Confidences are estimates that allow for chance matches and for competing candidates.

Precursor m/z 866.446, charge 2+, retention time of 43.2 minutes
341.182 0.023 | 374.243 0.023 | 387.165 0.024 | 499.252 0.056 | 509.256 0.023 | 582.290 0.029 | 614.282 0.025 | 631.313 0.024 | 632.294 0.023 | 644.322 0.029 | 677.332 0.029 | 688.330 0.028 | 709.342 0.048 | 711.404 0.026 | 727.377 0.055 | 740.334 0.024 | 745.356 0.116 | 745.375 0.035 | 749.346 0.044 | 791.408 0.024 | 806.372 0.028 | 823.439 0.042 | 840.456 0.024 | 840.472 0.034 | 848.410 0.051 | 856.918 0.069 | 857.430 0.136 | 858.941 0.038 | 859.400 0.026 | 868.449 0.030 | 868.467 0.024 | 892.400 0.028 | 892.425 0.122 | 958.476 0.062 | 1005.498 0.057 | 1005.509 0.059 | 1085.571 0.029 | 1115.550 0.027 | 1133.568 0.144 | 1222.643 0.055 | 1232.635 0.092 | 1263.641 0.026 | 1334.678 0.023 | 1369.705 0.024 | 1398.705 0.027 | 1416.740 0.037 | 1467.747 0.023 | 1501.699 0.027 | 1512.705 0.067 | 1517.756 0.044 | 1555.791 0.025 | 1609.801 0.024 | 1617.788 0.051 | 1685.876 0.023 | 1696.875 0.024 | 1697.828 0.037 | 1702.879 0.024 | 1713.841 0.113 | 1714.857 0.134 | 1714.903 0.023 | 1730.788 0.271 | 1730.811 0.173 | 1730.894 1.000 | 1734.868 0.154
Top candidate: ISNNAVQIFGGYGYTK (0.90)
Modifications: none | Monoisotopic mass: 1730.8628 Da | Explained intensity: 22% | Cleavages seen: 7 of 15 | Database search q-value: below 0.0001 | Precursor neutral mass: 1730.877 Da | Residues whose order the peaks leave open: I1-A5, Y12-K16
Labelled peaks: 387.17 int(SNNA) | 582.29 b6-NH3 | 614.28 y5-NH3 | 631.31 y5 | 688.33 y6 | 727.38 b7 | 745.36 y7 | 823.44 b8-NH3 | 840.46 b8 | 857.43 precursor-H2O++ | 892.43 y8 | 1005.51 y9 | 1115.55 y10-H2O | 1133.57 y10 | 1232.64 y11

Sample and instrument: The specimen is from Chryseobacterium nematophagum. Sample details: material: culture supernatant (secreted proteins); time: overnight culture; extract: TCA precipitation. The enzyme used for digestion was trypsin. Which instrument? timsTOF HT.